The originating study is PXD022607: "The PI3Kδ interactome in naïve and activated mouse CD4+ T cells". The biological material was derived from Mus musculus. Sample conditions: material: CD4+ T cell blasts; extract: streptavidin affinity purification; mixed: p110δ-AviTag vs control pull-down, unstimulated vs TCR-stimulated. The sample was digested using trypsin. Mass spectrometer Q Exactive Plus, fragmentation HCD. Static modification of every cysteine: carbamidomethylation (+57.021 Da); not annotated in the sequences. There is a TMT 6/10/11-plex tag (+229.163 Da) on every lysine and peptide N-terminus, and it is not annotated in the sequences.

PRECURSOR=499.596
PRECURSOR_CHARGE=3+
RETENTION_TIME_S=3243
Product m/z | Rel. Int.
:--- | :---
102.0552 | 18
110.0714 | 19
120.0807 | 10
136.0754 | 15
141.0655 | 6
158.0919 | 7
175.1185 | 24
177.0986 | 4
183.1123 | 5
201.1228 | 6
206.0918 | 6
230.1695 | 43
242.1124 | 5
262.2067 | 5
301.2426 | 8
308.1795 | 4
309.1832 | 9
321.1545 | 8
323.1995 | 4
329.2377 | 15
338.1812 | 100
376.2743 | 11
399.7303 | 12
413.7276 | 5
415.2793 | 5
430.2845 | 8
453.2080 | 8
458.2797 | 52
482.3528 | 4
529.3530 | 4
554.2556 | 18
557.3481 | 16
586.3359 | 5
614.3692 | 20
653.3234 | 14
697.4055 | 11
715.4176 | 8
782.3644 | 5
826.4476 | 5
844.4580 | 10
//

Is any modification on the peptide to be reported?
The answer is no.

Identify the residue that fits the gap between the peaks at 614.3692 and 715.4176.
Subtraction gives 101.0484, which matches the residue mass of threonine (T) (101.0477).

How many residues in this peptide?
Residues: 11.

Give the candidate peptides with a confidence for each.
#1 VEVGTEVTDYR [0.99]

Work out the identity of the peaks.
102.06,immonium E
136.08,immonium Y
158.09,y1-NH3
175.12,y1
183.11,int. VT-H2O
201.12,int. VT
230.17,cleaved tag
301.24,a1
321.15,y2-NH3
329.24,b1
338.18,y2
430.28,a2
453.21,y3
458.28,b2
529.35,a3
554.26,y4
557.35,b3
614.37,b4
653.32,y5
697.41,b5-H2O
715.42,b5
782.36,y6
826.45,b6-H2O
844.46,b6

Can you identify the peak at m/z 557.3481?
m/z 557.3481 is labelled b3, which refers to the first 3 residues (VEV), charge 1+.

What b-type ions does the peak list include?
b1, b2, b3, b4, b5 and b6.

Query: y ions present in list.
y1, y2, y3, y4, y5 and y6.